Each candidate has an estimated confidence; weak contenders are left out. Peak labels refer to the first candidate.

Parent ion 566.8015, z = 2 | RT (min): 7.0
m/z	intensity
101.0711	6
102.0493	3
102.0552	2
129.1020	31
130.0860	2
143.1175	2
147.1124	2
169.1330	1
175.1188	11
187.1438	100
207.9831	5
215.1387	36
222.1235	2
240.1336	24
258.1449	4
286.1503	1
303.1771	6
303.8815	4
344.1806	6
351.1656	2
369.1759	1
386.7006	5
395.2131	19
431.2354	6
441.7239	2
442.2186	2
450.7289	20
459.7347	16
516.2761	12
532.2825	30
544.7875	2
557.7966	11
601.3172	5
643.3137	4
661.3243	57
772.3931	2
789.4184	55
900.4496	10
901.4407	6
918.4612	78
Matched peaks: 101.0711 Imm-Q, 102.0552 Imm-E, 175.1188 y1, 187.1438 a2, 215.1387 b2, 240.1336 int(EK-H2O), 258.1449 int(EK), 286.1503 y2-NH3, 303.1771 y2, 344.1806 b3, 386.7006 y6-NH3++, 395.2131 y6++, 431.2354 y3, 450.7289 y7-H2O++, 459.7347 y7++, 516.2761 y8++, 532.2825 y4, 557.7966 prec-H2O++, 601.3172 b5, 643.3137 y5-H2O, 661.3243 y5, 772.3931 y6-NH3, 789.4184 y6, 900.4496 y7-H2O, 901.4407 y7-NH3, 918.4612 y7
What it could be:
* TLEKETQQR (almost certain)
Mods: none
Calculated mass: 1131.5884 Da
Precursor error: +0.0 ppm
Matched intensity: 90%
Protein match: Nestin (NES, P48681)
Position in protein: 757-765
Protein's organism: Homo sapiens
Stretches of unproven order: none

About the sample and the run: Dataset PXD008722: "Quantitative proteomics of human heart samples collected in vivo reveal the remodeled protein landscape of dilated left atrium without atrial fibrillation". The sample material stems from Homo sapiens. The sample: material: right atrium biopsy; clinical group: mitral valve regurgitation; fraction: 2. The enzyme used for digestion was trypsin. Mass spectrometer: Q Exactive. Fragmentation method: HCD.